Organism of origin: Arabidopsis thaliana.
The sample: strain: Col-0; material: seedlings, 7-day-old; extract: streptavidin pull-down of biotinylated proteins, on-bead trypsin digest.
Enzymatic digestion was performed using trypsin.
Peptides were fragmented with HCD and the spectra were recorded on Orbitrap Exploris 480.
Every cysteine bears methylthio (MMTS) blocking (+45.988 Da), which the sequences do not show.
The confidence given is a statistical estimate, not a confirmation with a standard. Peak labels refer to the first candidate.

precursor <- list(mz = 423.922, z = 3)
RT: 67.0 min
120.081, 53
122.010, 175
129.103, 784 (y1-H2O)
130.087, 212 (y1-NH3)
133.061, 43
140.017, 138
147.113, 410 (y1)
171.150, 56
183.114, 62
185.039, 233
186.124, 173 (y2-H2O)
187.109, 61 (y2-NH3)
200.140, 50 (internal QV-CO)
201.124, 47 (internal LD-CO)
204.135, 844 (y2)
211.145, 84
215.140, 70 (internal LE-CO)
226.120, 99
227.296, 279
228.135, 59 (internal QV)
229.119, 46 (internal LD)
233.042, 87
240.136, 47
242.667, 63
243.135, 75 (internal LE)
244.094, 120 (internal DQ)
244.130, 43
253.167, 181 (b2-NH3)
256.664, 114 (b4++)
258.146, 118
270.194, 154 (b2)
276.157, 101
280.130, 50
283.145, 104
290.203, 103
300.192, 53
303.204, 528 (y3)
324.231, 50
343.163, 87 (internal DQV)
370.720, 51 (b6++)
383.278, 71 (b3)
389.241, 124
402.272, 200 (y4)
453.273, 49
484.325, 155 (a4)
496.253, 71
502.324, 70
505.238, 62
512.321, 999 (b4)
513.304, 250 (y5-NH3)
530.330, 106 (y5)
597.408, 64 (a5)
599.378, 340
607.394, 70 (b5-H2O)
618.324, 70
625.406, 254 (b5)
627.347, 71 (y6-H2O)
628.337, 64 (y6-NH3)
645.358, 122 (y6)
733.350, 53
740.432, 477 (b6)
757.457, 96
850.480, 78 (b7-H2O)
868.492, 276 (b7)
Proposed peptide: IRLELDQVVGK (near certain)
Mods: none
Formula: C56H100N16O17
Calculated monoisotopic mass: 1268.7452 Da
Matched intensity: 71%
Cleavages seen: 9 of 10
Stretches of unproven order: I1-R2